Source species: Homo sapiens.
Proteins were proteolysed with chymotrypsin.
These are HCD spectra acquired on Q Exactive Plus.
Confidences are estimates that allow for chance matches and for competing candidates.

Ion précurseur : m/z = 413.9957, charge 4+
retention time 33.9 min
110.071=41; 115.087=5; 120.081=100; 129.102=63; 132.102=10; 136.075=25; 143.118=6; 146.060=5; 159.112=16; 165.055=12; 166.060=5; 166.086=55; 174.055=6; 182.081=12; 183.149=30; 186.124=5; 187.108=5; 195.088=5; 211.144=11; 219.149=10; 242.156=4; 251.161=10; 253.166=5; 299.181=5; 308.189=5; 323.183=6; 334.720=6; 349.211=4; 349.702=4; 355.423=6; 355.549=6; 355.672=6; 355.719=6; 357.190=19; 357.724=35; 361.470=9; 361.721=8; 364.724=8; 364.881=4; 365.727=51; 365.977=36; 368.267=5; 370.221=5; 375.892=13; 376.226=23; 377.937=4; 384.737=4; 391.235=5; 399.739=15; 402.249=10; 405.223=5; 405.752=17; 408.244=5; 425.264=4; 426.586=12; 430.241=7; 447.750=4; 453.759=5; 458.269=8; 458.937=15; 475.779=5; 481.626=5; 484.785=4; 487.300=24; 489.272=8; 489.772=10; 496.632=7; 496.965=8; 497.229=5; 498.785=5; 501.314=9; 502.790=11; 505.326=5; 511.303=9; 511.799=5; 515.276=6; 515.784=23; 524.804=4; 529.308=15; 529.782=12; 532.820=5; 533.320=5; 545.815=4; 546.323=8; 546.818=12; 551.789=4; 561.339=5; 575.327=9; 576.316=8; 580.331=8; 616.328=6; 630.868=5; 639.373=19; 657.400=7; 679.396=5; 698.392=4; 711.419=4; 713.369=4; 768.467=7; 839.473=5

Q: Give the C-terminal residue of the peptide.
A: Phenylalanine, symbol F.

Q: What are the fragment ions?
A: {"166.086": "y1 +F", "376.226": "y3 +PI", "561.339": "y5 +GK", "698.392": "y6 +H", "349.702": "y6^2", "498.785": "y9^2 +AVQ", "187.108": "b2 +SV", "430.241": "b4 +RS", "529.308": "b5 +V", "657.400": "b6 +K", "364.724": "b7^2 +A", "546.818": "b10^2 +VQH", "364.881": "b10^3", "575.327": "b11^2 +G", "639.373": "b12^2 +K", "426.586": "b12^3", "458.937": "b13^3 +P", "496.632": "b14^3 +I", "405.223": "y7-17^2", "511.303": "b5-18", "711.419": "b7-17", "355.719": "b7-18^2", "630.868": "b12-17^2", "159.112": "a2", "402.249": "a4", "501.314": "a5", "323.183": "internal HGK", "110.071": "immonium H", "120.081": "immonium F", "496.965": "b14^3 isotope"}

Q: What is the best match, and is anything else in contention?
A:
1) SVRSVKAVQHGKPIF (confidence 99%)

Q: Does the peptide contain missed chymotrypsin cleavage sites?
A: No, none.

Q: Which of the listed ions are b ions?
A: b2, b4, b5, b6, b7, b10, b11, b12, b13 and b14.

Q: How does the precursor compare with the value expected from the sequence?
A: Expected m/z 413.9953; deviation +0.9 ppm.